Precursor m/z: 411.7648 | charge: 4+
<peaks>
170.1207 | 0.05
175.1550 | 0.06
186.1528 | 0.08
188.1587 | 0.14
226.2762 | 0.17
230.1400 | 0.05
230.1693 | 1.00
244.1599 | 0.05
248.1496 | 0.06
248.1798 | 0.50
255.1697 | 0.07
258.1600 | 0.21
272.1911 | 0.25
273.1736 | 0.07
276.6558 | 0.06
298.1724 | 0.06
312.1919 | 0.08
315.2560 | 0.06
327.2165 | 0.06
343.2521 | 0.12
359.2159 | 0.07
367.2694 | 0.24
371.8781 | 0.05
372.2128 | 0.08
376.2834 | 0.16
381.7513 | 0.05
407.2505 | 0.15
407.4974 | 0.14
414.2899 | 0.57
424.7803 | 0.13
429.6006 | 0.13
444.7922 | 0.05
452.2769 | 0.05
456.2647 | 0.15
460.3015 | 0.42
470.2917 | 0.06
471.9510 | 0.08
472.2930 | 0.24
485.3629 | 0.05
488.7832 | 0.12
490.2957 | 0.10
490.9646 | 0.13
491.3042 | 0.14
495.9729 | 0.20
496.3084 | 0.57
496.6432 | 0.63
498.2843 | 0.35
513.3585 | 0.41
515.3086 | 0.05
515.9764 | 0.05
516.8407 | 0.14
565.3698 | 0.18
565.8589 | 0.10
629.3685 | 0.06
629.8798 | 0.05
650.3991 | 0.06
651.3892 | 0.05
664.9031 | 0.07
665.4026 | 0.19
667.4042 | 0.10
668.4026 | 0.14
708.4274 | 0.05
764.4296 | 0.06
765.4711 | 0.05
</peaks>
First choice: [TMT6plex]-ERPLADK[TMT6plex]K[TMT6plex]
Confidence: 99%
PTMs: a TMT 6/10/11-plex tag on the N-terminus, a TMT 6/10/11-plex tag on K7 and a TMT 6/10/11-plex tag on K8
Elemental formula: C65[13C]12H133N16[15N]3O19
Error: -2.3 ppm
Matched intensity: 30%
Bonds covered: 6 of 7
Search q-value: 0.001
Taxon: Homo sapiens
Residues the ladder does not order: none
Labelled peaks:
tag ion 230.1693
y4²⁺ 460.3015
b2-NH3 498.2843
y2²⁺ 367.2694
b2²⁺ 258.1600
y6²⁺ 565.3698
b6²⁺ 456.2647
y5²⁺ 516.8407
y3²⁺ 424.7803
b1 359.2159
b3-NH3²⁺ 298.1724
b2 515.3086
b4-NH3 708.4274

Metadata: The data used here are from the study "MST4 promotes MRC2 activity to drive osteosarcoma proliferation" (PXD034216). Species: Homo sapiens. Sample conditions: strain: SaOS-2; material: osteosarcoma cells; tmt mix: MST4 overexpression and empty vector control, three replicates each. Peptides were generated by digestion with trypsin. The mass spectrometer used was Orbitrap Fusion, with HCD as the fragmentation method.